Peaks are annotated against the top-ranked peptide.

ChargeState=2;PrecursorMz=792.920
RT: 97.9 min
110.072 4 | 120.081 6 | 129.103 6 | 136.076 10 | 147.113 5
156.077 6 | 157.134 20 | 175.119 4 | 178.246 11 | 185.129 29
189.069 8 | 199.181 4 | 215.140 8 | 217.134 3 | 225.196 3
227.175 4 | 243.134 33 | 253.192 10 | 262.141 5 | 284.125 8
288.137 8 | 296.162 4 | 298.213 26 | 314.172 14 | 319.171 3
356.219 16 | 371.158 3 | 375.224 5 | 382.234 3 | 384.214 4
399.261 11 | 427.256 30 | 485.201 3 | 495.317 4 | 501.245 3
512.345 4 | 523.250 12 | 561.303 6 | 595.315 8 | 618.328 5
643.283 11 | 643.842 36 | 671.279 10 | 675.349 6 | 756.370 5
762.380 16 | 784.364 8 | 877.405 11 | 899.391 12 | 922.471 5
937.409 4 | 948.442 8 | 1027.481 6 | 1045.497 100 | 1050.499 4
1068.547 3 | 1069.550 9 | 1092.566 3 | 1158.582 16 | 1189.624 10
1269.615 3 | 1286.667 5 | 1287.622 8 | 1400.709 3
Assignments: y1+ +K = 147.113; y2+ +D = 262.141; y3+ +L = 375.224; y4+ +W = 561.303; y5+ +G = 618.328; y6+ +G = 675.349; y7+ +S = 762.380; y8+ +D = 877.405; y9+ +A = 948.442; y10+ +P = 1045.497; y10++ = 523.250; y11+ +L = 1158.582; y12+ +E = 1287.622; y13+ +L = 1400.709; b2+ +AL = 185.129; b3+ +L = 298.213; b4+ +E = 427.256; y1-H2O+ = 129.103; y10-H2O+ = 1027.481; y12-H2O+ = 1269.615; a2+ = 157.134; a4+ = 399.261; int. LL-CO = 199.181; int. LE-CO = 215.140; int. LL = 227.175; int. LE = 243.134; int. PAD = 284.125; int. LLE = 356.219; int. PADS = 371.158; int. PADSGG = 485.201
Possible peptides:
- ALLELPADSGGWLDK (high)
Mods: none
Monoisotopic mass: 1583.8195 Da
Share of listed intensity explained: 63%
Bond coverage: 13 of 14
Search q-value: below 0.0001

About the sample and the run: The sample originates from Moorella thermoacetica ATCC 39073. Digest: trypsin. The instrument was Orbitrap Fusion Lumos, and the fragmentation method was HCD.